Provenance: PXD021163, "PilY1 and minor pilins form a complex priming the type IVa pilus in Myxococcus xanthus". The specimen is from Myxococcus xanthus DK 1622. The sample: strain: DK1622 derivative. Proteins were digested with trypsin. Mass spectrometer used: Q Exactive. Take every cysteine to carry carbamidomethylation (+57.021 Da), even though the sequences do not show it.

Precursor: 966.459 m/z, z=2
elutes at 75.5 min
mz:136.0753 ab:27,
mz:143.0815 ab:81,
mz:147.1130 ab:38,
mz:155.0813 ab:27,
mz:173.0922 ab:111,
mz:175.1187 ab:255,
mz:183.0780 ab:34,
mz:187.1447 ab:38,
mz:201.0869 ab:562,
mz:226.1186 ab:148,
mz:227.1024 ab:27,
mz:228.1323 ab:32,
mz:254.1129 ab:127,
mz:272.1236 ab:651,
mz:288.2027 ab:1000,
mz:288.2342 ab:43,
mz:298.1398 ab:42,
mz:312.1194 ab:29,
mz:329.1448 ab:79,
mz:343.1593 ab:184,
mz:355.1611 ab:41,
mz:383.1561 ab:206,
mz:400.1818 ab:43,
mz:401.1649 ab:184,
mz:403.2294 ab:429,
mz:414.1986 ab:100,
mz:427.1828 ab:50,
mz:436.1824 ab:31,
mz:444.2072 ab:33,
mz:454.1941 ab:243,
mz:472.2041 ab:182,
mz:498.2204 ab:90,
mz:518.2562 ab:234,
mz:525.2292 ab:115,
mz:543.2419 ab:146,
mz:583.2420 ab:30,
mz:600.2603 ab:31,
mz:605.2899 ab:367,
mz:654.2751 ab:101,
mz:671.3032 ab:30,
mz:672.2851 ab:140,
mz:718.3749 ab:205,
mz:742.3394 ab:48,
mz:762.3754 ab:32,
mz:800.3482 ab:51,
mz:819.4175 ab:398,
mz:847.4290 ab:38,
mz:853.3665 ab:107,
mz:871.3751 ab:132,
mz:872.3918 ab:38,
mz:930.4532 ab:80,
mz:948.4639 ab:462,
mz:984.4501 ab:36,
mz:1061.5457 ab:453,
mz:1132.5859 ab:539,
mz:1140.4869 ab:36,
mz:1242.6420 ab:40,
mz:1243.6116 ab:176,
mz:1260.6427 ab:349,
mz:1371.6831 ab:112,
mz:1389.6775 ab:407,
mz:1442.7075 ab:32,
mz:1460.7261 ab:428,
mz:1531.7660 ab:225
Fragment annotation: 288.2027 -> y2, 272.1236 -> b3, 201.0869 -> b2, 1132.5859 -> y10, 948.4639 -> y8, 1061.5457 -> y9, 403.2294 -> y3, 1460.7261 -> y13, 1389.6775 -> y12, 819.4175 -> y7, 605.2899 -> y5, 1260.6427 -> y11, 175.1187 -> y1, 454.1941 -> b5-H2O, 518.2562 -> y4, 1531.7660 -> y14, 383.1561 -> b4-H2O, 718.3749 -> y6, 401.1649 -> b4, 343.1593 -> int. AAEA, 472.2041 -> b5, 1243.6116 -> y11-NH3, 543.2419 -> b6, 672.2851 -> b7, 871.3751 -> b9, 254.1129 -> b3-H2O, 525.2292 -> b6-H2O, 1371.6831 -> y12-H2O, 173.0922 -> a2, 853.3665 -> b9-H2O, 654.2751 -> b7-H2O, 143.0815 -> int. AA, 930.4532 -> y8-H2O, 329.1448 -> int. AEQ, 800.3482 -> b8, 400.1818 -> int. AAEQ, 1242.6420 -> y11-H2O, 984.4501 -> b10, 183.0780 -> b2-H2O, 444.2072 -> a5, 1442.7075 -> y13-H2O
Potential peptides: {"EAAEAAEQALETLSN[+0.9840]DIR": "confident"}
PTMs: deamidation on N15
Formula: C79H130N22O34
Calculated monoisotopic mass: 1930.9120 Da
Share of listed intensity explained: 90%
Backbone bonds with an ion: 16 of 17
Organism: Myxococcus xanthus
Precursor neutral mass: 1930.903 Da